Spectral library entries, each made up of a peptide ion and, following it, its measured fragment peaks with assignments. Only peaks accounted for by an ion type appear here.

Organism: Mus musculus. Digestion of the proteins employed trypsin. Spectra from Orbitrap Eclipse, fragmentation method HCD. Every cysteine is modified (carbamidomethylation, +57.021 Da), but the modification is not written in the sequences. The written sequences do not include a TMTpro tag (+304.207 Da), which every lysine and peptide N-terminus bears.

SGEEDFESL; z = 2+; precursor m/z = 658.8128
120.08 / 43 <imm F>
189.09 / 1 <internal-ES-CO>
199.07 / 3 <internal-ES-H2O>
201.12 / 4 <y(2)-H2O>
217.08 / 1 <internal-ES>
219.13 / 16 <y(2)>
227.07 / 2 <internal-ED-H2O>
235.11 / 4 <internal-DF-CO>
245.08 / 3 <internal-ED>
249.12 / 1 <internal-FE-CO>
263.10 / 2 <internal-DF>
277.12 / 5 <internal-FE>
305.21 / 4 <intact tag>
392.25 / 7 <b(1)>
449.27 / 6 <b(2)>
550.31 / 4 <a(3)>
578.31 / 24 <b(3)>
679.36 / 2 <a(4)>
689.34 / 2 <b(4)-H2O>
707.35 / 18 <b(4)>
804.37 / 6 <b(5)-H2O>
822.38 / 100 <b(5)>
941.45 / 7 <a(6)>
969.45 / 13 <b(6)>
1070.50 / 3 <a(7)>
1098.49 / 8 <b(7)>
1167.51 / 3 <b(8)-H2O>
Certainty: 0.99

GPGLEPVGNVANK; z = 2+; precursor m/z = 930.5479
305.21 / 19 <intact tag>
334.24 / 4 <a(1)>
362.24 / 39 <b(1)>
368.19 / 3 <internal-PVGN>
397.21 / 7 <internal-PGLE>
451.32 / 31 <y(1)>
467.26 / 6 <internal-PVGNV>
516.31 / 18 <b(3)>
548.34 / 3 <y(2)-NH3>
551.83 / 4 <y(8)++>
565.36 / 30 <y(2)>
601.40 / 23 <a(4)>
629.39 / 39 <b(4)>
636.40 / 40 <y(3)>
730.44 / 15 <a(5)>
735.47 / 15 <y(4)>
749.93 / 7 <y(12)++>
758.44 / 100 <b(5)>
849.51 / 9 <y(5)>
855.49 / 7 <b(6)>
906.53 / 41 <y(6)>
921.54 / 7 <parent-H2O++>
926.56 / 8 <a(7)>
954.56 / 26 <b(7)>
1005.60 / 3 <y(7)>
1011.58 / 8 <b(8)>
1085.63 / 9 <y(8)-NH3>
1097.63 / 5 <a(9)>
1102.66 / 78 <y(8)>
1125.62 / 22 <b(9)>
1196.69 / 6 <a(10)>
1213.69 / 6 <y(9)-H2O>
1224.69 / 19 <b(10)>
1231.70 / 14 <y(9)>
1295.73 / 10 <b(11)>
1344.78 / 4 <y(10)>
1409.77 / 10 <b(12)>
1498.86 / 20 <y(12)>
Certainty: 0.99

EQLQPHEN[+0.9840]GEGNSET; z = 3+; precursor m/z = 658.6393
110.07 / 5 <imm H>
120.07 / 12 <y(1)>
172.07 / 3 <internal-GN>
189.09 / 6 <internal-SE-CO>
199.07 / 7 <internal-SE-H2O>
207.12 / 11 <internal-PH-CO>
217.08 / 6 <internal-SE>
231.10 / 18 <y(2)-H2O>
235.12 / 18 <internal-PH>
305.21 / 5 <intact tag>
318.13 / 12 <y(3)-H2O>
364.16 / 8 <internal-PHE>
434.26 / 19 <b(1)>
479.19 / 10 <internal-PHEN[+0.9840]>
519.29 / 15 <b(6)++>
534.32 / 4 <a(2)>
562.32 / 57 <b(2)>
583.81 / 24 <b(7)++>
641.32 / 18 <b(8)++>
647.41 / 7 <a(3)>
665.25 / 9 <internal-PHEN[+0.9840]GE>
669.83 / 14 <b(9)++>
675.40 / 45 <b(3)>
725.35 / 3 <b(10)-H2O++>
725.84 / 3 <b(10)-NH3++>
734.36 / 31 <b(10)++>
753.86 / 4 <b(11)-H2O++>
762.87 / 32 <b(11)++>
775.46 / 12 <a(4)>
803.46 / 100 <b(4)>
810.88 / 4 <b(12)-H2O++>
819.89 / 36 <b(12)++>
854.40 / 19 <b(13)-H2O++>
863.40 / 9 <b(13)++>
1037.57 / 8 <b(6)>
Certainty: 0.99

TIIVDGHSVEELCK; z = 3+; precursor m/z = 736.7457
110.07 / 53 <imm H>
264.11 / 8 <internal-GHS-H2O>
282.12 / 9 <internal-GHS>
305.21 / 14 <intact tag>
406.26 / 21 <b(1)>
451.32 / 44 <y(1)>
519.35 / 40 <b(2)>
520.81 / 40 <b(7)++>
555.32 / 60 <b(8)-H2O++>
564.32 / 67 <b(8)++>
604.44 / 9 <a(3)>
604.85 / 23 <b(9)-H2O++>
611.35 / 77 <y(2)>
613.86 / 14 <b(9)++>
632.43 / 50 <b(3)>
669.37 / 11 <b(10)-H2O++>
678.38 / 31 <b(10)++>
724.44 / 40 <y(3)>
731.50 / 24 <b(4)>
742.90 / 35 <b(11)++>
799.44 / 9 <b(12)++>
835.47 / 9 <y(4)-H2O>
846.53 / 57 <b(5)>
853.48 / 36 <y(4)>
903.55 / 100 <b(6)>
982.52 / 57 <y(5)>
1081.59 / 22 <y(6)>
1127.65 / 8 <b(8)>
1150.61 / 9 <y(7)-H2O>
1168.62 / 31 <y(7)>
Certainty: 0.99

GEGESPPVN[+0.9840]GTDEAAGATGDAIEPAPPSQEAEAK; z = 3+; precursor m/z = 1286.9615
409.21 / 9 <internal-PPVN[+0.9840]>
451.32 / 15 <y(1)>
491.28 / 10 <b(2)>
522.36 / 19 <y(2)>
539.25 / 8 <internal-PPSQE>
630.84 / 100 <y(9)++>
651.40 / 10 <y(3)>
677.34 / 22 <b(4)>
714.89 / 11 <y(11)++>
722.44 / 11 <y(4)>
736.38 / 7 <a(5)>
746.36 / 7 <b(5)-H2O>
764.37 / 59 <b(5)>
851.48 / 10 <y(5)>
861.43 / 7 <b(6)>
979.54 / 9 <y(6)>
1029.55 / 6 <a(8)>
1057.55 / 44 <b(8)>
1066.57 / 8 <y(7)>
1163.62 / 15 <y(8)>
1172.58 / 23 <b(9)>
1229.59 / 6 <b(10)>
1242.67 / 7 <y(9)-H2O>
1260.68 / 86 <y(9)>
1428.76 / 31 <y(11)>
1445.67 / 5 <b(12)>
1557.81 / 10 <y(12)>
1716.80 / 6 <b(15)>
Certainty: 0.99